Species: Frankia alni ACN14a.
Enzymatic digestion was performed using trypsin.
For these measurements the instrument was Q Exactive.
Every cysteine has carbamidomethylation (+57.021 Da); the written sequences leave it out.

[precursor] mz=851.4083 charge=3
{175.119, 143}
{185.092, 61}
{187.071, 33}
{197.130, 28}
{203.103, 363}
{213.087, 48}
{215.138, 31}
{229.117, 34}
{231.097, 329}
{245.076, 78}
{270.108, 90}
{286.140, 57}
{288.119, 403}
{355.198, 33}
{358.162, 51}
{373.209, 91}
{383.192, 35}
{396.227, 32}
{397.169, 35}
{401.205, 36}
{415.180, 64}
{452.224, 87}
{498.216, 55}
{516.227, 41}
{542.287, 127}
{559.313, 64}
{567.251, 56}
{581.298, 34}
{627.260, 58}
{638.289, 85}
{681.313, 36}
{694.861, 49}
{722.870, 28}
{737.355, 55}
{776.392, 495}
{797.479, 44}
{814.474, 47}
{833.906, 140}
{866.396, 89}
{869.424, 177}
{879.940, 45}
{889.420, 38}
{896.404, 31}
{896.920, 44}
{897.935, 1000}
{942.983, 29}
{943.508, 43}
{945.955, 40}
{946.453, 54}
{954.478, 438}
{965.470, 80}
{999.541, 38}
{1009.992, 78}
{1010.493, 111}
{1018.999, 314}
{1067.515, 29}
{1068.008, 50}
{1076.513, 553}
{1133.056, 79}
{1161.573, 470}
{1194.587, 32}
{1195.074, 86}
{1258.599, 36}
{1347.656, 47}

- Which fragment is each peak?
  y1 +R 175.119; y4 +PMR 559.313; y7 +AAI 814.474; y8 +E 943.508; y10(2+) +SM 581.298; y12(2+) +LN 694.861; y13(2+) +Y 776.392; y14(2+) +D 833.906; y15(2+) +A 869.424; y16(2+) +G 897.935; y17(2+) +L 954.478; y18(2+) +E 1018.999; y19(2+) +D 1076.513; y20(2+) +L 1133.056; b2 +TE 231.097; b3 +G 288.119; b4 +L 401.205; b5 +D 516.227; y4-NH3 542.287; y11-NH3 1258.599; y16-NH3(2+) 889.420; y17-NH3(2+) 945.955; y18-H2O(2+) 1009.992; y18-NH3(2+) 1010.493; y19-H2O(2+) 1067.515; y19-NH3(2+) 1068.008; b2-H2O 213.087; b3-H2O 270.108; b4-H2O 383.192; b5-H2O 498.216; b6-H2O 627.260; a2 203.103; a4 373.209; int(EG) 187.071; int(LD) 229.117; int(DE) 245.076; int(GLD) 286.140; int(LDE) 358.162; int(EGLD) 415.180; y17-NH3(2+) isotope 946.453

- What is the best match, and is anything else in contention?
  TEGLDELGADYLNSMEAAIPMRR
Estimated confidence: 0.99

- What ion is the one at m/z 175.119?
  m/z 175.119 corresponds to y1, i.e. the last residue (R), charge 1+.

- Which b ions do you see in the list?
  b2, b3, b4 and b5.